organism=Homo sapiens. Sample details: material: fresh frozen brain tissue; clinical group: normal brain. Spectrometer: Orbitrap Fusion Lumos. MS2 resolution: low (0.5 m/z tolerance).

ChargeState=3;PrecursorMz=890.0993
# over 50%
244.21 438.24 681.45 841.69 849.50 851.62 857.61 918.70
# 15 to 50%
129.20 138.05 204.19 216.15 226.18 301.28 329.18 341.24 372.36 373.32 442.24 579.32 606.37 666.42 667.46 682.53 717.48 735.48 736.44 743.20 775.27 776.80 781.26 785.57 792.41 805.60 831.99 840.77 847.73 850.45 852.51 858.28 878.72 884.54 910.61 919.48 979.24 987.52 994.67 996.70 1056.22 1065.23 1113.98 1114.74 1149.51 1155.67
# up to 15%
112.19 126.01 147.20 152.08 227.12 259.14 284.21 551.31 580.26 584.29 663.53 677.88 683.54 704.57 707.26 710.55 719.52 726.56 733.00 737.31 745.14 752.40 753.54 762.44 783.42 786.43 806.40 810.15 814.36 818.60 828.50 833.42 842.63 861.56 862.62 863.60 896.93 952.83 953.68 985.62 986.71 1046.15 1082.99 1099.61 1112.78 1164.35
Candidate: SGAILHSS[Phospho]PESASHQLHPAPPDKPK
Assignment confidence: 0.90
Not ruled out: none
Mods: phosphorylation on S8
Formula: C113H179N34O39P
Monoisotopic mass: 2667.2806 Da
Mass error: -1.7 ppm
Bond coverage: 16 of 24
Source protein: Leucine zipper putative tumor suppressor 1 (LZTS1, Q9Y250)
Species: Homo sapiens
Stretches of unproven order: S1-A3, P9-E10, S11-A12, S13-Q15, L16-H17, P21-D22
Fragment annotation:
mz,ion
129.20,y1-H2O+
147.20,y1+
216.15,b3+
226.18,y2-H2O+
244.21,y2+
329.18,b4+
341.24,y6++
372.36,y3+
442.24,b5+
579.32,b6+
580.26,b6+ 13C
584.29,y5+
666.42,b7+
681.45,y6+
682.53,y6+ 13C
726.56,y13++
735.48,b8-H3PO4+ or y7-NH3+
752.40,y7+
785.57,b15++
805.60,y15++
833.42,b8+
841.69,b24+++ or b16++
849.50,y8+
850.45,y8+ 13C
857.61,precursor-H3PO4+++
910.61,b17++
918.70,y17++
994.67,b19++
996.70,y19-H3PO4++
1065.23,y20-H3PO4++
1099.61,y10+
1113.98,y20++
1149.51,b22++
1164.35,b23-H3PO4++